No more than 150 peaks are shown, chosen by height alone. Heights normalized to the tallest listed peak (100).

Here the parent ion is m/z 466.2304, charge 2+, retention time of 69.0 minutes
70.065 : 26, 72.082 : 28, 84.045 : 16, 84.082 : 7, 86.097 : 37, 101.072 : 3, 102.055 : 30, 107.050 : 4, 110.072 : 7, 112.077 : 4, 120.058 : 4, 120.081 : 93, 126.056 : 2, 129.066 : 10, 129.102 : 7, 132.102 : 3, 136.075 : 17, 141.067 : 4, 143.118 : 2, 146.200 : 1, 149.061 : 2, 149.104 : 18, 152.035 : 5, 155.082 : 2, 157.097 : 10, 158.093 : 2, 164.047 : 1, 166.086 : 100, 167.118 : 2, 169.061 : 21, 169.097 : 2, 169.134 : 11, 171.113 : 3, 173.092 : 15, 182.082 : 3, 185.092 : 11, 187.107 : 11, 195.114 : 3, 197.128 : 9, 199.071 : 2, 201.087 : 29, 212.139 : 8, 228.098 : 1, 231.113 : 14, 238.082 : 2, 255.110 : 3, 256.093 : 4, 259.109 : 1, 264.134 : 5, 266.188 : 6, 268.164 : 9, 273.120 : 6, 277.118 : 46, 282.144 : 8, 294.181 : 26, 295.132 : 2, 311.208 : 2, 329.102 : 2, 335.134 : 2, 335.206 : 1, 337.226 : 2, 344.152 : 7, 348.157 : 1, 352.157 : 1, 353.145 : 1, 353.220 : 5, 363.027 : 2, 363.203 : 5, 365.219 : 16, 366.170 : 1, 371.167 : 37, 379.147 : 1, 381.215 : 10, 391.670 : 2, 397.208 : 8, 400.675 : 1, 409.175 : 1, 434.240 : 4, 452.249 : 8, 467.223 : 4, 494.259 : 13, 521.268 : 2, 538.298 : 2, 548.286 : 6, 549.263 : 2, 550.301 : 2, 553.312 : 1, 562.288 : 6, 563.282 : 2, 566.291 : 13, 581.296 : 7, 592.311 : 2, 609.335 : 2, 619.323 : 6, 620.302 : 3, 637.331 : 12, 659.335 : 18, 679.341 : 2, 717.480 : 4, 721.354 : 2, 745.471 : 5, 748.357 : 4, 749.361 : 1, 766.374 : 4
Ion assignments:
- P immonium, 70.07
- V immonium, 72.08
- E-H2O immonium, 84.05
- Q immonium, 101.07
- E immonium, 102.06
- F immonium, 120.08
- internal-VA-CO, 143.12
- internal-SP-CO, 157.10
- a2, 158.09
- y1, 166.09
- internal-PP-CO, 167.12
- b2-NH3, 169.06
- internal-PV-CO, 169.13
- internal-VA, 171.11
- internal-AE-CO, 173.09
- internal-SP, 185.09
- internal-PP, 195.11
- internal-PV, 197.13
- internal-AE, 201.09
- b3-H2O, 255.11
- b3-NH3, 256.09
- internal-SPP-H2O, 264.13
- internal-PVA, 268.16
- b3, 273.12
- y2-H2O, 277.12
- internal-SPP, 282.14
- internal-PPV, 294.18
- y2, 295.13
- y3-H2O, 348.16
- b4-H2O, 352.16
- b4-NH3, 353.15
- internal-PPVA, 365.22
- y3, 366.17
- internal-SPPV, 381.22
- internal-PVAE, 397.21
- internal-PPVAE, 494.26
- a6, 538.30
- b6-H2O, 548.29
- b6-NH3, 549.26
- y5, 562.29
- b6, 566.29
- a7, 609.34
- b7-H2O, 619.32
- b7-NH3, 620.30
- b7, 637.33
- y6, 659.34
- b8-H2O, 748.36
- b8-H2O M+1, 749.36
- b8, 766.37
Matches: {"GQSPPVAEF": "98%"}
Formula: C42H62N10O14; Matched intensity: 68%; Bond coverage: 5 of 8; Source protein: FERM domain-containing protein 3 (FRMD3, A2A2Y4); Location: 200-208; Taxon: Homo sapiens; Precursor neutral mass: 930.446 Da; Order not fixed by the main ion series: G1-S3, P5-V6

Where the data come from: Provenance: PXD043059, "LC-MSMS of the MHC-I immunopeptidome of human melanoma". Species of origin: Homo sapiens. Take into account that no protease digestion was applied to these peptides. The mass spectrometer was orbitrap.